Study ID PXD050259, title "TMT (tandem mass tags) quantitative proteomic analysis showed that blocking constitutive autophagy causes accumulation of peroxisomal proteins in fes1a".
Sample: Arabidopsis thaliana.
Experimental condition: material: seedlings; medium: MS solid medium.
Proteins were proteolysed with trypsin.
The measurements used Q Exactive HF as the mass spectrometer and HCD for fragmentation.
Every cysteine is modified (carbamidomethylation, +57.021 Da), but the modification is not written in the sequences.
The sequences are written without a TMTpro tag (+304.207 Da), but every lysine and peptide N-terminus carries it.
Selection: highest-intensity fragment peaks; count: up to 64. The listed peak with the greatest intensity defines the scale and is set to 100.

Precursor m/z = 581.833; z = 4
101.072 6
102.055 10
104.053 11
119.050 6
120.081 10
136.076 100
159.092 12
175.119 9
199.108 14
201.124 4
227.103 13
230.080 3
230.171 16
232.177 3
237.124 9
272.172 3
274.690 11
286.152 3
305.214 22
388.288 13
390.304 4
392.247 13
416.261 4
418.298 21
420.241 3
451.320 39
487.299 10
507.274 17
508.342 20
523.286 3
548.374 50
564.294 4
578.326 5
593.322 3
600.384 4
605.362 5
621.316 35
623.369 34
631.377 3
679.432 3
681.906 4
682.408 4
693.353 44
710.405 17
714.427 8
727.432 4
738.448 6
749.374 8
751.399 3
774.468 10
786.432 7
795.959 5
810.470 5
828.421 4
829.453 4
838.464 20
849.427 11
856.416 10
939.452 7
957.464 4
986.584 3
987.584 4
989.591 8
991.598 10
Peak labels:
  175.119 y1
  416.261 y3
  487.299 y4
  600.384 y5
  714.427 y6
  829.453 y7
  631.377 y8 2+
  681.906 y9 2+
  738.448 y10 2+
  795.959 y11 2+
  392.247 b1
  507.274 b2
  621.316 b3
  849.427 b5
  286.152 y2-NH3
  593.322 a3
  101.072 immonium Q
  305.214 whole tag
  682.408 y9 2+ isotope
Sequence: SDNIDLTKDNLALQR, 0.99
Mods: only the fixed ones
Monoisotopic mass: 2323.2993 Da
Matched intensity: 22%
Bonds covered: 13 of 14
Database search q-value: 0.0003